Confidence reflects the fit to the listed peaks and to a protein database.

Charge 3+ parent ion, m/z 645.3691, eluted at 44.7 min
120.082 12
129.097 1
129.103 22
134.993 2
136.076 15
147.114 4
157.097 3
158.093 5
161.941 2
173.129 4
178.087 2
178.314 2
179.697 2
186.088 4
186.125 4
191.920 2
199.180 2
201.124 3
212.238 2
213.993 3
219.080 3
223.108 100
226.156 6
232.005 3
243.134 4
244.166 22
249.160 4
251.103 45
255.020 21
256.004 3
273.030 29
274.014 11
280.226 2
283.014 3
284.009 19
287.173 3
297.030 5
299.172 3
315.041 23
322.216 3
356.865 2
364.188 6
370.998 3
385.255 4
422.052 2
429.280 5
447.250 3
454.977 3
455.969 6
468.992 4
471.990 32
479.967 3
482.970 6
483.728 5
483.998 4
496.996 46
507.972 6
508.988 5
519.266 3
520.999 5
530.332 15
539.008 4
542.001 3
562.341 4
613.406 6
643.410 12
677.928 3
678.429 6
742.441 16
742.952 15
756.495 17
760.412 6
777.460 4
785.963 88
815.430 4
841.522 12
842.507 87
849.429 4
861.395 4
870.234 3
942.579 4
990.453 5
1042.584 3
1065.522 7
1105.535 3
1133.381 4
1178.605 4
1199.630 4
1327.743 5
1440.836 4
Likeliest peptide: SYISEETRVLLLTGKPK [0.99]
PTMs: none
Elemental formula: C87H148N22O27
Error: -1.5 ppm
Share of listed intensity explained: 55%
Backbone bonds with an ion: 13 of 16
Protein: Sister chromatid cohesion protein PDS5 homolog A (PDS5A, Q29RF7)
Fragment matches: y1-H2O 129.103 | Y immonium 136.076 | y1 147.114 | internal IS-CO 173.129 | internal GK 186.125 | internal IS 201.124 | a2 223.108 | y2-H2O 226.156 | y2 244.166 | b2 251.103 | internal TGK 287.173 | y6 2+ 322.216 | b3 364.188 | y4 429.280 | b8 2+ 483.728 | y5 530.332 | y11 2+ 613.406 | y6 643.410 | y12 2+ 677.928 | y13 2+ 742.441 | y7 756.495 | y14-NH3 2+ 777.460 | y14 2+ 785.963 | y15 2+ 842.507 | b9 1065.522 | b10 1178.605

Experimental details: Sample origin: Homo sapiens. The protease used was trypsin. Precursor fragmentation: HCD.